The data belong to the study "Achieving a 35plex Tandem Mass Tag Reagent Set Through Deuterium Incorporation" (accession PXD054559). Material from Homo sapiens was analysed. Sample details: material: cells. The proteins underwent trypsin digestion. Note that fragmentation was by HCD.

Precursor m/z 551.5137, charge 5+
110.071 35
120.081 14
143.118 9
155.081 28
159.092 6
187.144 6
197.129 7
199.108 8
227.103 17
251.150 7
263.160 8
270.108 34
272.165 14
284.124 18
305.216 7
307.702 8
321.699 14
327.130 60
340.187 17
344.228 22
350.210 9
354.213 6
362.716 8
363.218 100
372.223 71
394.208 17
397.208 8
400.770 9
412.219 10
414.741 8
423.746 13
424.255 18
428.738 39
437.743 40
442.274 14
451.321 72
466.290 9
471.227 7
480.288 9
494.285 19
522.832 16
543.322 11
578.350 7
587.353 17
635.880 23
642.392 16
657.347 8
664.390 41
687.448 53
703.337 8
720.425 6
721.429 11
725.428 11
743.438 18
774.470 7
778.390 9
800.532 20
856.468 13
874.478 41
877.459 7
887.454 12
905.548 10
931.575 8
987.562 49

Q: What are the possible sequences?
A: [TMTpro]-HTVTMIPGDGIGPELMLHVK[TMTpro] [99%]

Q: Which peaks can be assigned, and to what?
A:
ion	m/z
y1 +K[TMTpro]	451.321
y3 +HV	687.448
y3(2+)	344.228
y4 +L	800.532
y4(2+)	400.770
y5 +M	931.575
y5(2+)	466.290
y6(2+) +L	522.832
y7(2+) +E	587.353
y8(2+) +P	635.880
y8(3+)	424.255
y9(2+) +G	664.390
b1 +[TMTpro]-H	442.274
b2 +T	543.322
b2(2+)	272.165
b3 +V	642.392
b3(2+)	321.699
b4 +T	743.438
b4(2+)	372.223
b5 +M	874.478
b5(2+)	437.743
b6 +I	987.562
b6(2+)	494.285
b10(2+)	657.347
y7-H2O(2+)	578.350
b2-H2O(2+)	263.160
b4-H2O	725.428
b4-H2O(2+)	363.218
b5-H2O	856.468
b5-H2O(2+)	428.738
internal-PG	155.081
internal-PE-CO	199.108
internal-PE	227.103
internal-LH	251.150
internal-PGD	270.108
internal-GPE	284.124
internal-PGDG	327.130
internal-PEL	340.187
internal-IGPE	397.208
internal-PELM	471.227
immonium H	110.071
cleaved tag	305.216

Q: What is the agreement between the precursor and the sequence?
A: Calc. m/z 551.5126, error +2.0 ppm.

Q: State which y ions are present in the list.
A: y1, y3, y4, y5, y6, y7, y8 and y9.

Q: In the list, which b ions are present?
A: b1, b2, b3, b4, b5, b6 and b10.